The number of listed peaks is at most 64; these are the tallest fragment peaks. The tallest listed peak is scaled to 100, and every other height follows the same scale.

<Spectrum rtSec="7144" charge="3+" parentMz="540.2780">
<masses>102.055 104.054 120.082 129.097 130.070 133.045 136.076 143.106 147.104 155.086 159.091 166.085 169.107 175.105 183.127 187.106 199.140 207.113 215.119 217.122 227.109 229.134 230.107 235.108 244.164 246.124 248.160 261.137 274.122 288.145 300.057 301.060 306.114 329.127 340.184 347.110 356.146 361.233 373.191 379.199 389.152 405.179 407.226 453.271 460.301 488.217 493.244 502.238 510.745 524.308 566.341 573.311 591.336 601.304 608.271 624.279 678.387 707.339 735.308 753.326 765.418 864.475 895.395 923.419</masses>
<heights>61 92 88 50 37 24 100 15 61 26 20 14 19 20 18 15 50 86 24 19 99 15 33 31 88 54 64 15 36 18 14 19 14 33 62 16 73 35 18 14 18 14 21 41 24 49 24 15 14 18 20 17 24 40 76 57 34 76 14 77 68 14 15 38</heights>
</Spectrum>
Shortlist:
- IPELLASGMVDNMTK: high
Modifications: none; Theoretical neutral mass: 1617.8106 Da; Bond coverage: 8 of 14; Source protein: Leukocyte elastase inhibitor (SERPINB1, P30740); Position in protein: 144-158; Residues whose order the peaks leave open: I1-E3, L5-S7, G8-M9, T14-K15
Labelled peaks: 102.055 immonium E, 104.054 immonium M, 248.160 y2, 340.184 b3, 379.199 y3, 453.271 b4, 493.244 y4, 608.271 y5, 707.339 y6, 895.395 y8

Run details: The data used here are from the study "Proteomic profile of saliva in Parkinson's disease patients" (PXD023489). The sample material stems from Homo sapiens. Experimental condition: material: saliva. Peptides were generated by digestion with trypsin. The instrument was Q Exactive.